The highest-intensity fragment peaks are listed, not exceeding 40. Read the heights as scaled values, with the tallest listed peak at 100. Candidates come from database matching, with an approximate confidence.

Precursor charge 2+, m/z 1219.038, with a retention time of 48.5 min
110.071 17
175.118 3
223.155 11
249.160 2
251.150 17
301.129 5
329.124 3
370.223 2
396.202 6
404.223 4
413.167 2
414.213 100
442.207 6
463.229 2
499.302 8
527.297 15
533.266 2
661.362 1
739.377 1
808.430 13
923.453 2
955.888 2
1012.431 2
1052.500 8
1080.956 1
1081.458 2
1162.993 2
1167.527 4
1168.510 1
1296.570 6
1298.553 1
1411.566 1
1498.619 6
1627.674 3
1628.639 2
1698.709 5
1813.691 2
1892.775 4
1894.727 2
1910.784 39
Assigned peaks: 414.213 is b_3; 1910.784 is y_16; 251.150 is HL internal; 110.071 is imm. H; 527.297 is b_4; 808.430 is y_6; 223.155 is HL-CO internal; 1052.500 is y_8; 499.302 is a_4; 396.202 is b_3-H2O; 1296.570 is y_10; 1498.619 is y_12; 301.129 is YH internal; 1698.709 is y_14; 404.223 is y_3; 1892.775 is y_16-H2O; 1167.527 is y_9; 175.118 is y_1; 1627.674 is y_13; 955.888 is y_16^2; 923.453 is y_7; 533.266 is y_4; 249.160 is a_2; 463.229 is HLPD internal; 1012.431 is y_17^2; 1081.458 is b_18^2; 413.167 is PDAE internal; 1080.956 is y_18^2; 739.377 is b_6; 661.362 is y_5
Candidates, best first: {"IYHLPDAESDEDEDFKEQTR": "99%"}
Matched intensity: 92%
From protein: Septin-2 (SEPTIN2, Q15019)
Protein positions: 210-229

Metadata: The material is from Homo sapiens. Proteins were digested with trypsin. Which fragmentation method? HCD.